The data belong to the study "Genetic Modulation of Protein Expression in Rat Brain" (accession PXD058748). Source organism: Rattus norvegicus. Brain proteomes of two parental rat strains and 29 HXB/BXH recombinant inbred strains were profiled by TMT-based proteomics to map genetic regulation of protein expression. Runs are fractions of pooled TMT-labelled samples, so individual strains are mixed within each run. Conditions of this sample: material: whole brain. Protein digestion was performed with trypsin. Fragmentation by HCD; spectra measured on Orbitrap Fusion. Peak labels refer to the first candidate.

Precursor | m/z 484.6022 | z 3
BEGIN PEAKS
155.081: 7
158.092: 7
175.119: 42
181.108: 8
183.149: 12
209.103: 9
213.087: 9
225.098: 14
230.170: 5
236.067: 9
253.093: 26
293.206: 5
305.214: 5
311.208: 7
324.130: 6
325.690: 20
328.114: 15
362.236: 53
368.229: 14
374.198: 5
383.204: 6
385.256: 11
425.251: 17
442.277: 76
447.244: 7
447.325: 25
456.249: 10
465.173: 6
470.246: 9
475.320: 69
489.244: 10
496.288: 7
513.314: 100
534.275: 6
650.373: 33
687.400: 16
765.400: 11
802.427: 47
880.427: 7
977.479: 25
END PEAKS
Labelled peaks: 155.081 = internal GP; 158.092 = y1-NH3; 175.119 = y1; 181.108 = internal HA-CO; 209.103 = internal HA; 213.087 = internal PD; 225.098 = internal DH-CO; 253.093 = internal DH; 305.214 = whole tag; 324.130 = internal DHA; 325.690 = y6^2; 328.114 = internal PDD; 362.236 = b1; 368.229 = y3-NH3; 374.198 = y7-H2O^2; 383.204 = y7^2; 385.256 = y3; 425.251 = y4-NH3; 442.277 = y4; 447.325 = a2; 465.173 = internal PDDH; 470.246 = b6^2; 475.320 = b2; 489.244 = y9^2; 496.288 = y5-NH3; 513.314 = y5; 534.275 = b8^2; 650.373 = y6; 687.400 = b4; 765.400 = y7; 802.427 = b5; 880.427 = y8; 977.479 = y9
Peptide candidates:
- (+304.21)-GLPDDHAGPIR - 0.99
Calculated monoisotopic mass: 1450.7853 Da
Mass error: -0.4 ppm
Share of listed intensity explained: 93%
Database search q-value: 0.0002
Protein match: Alanyl-tRNA editing protein Aarsd1 (Aarsd1, Q5XI97)
Protein positions: 187-197
Order not shown by the fragments: P9-I10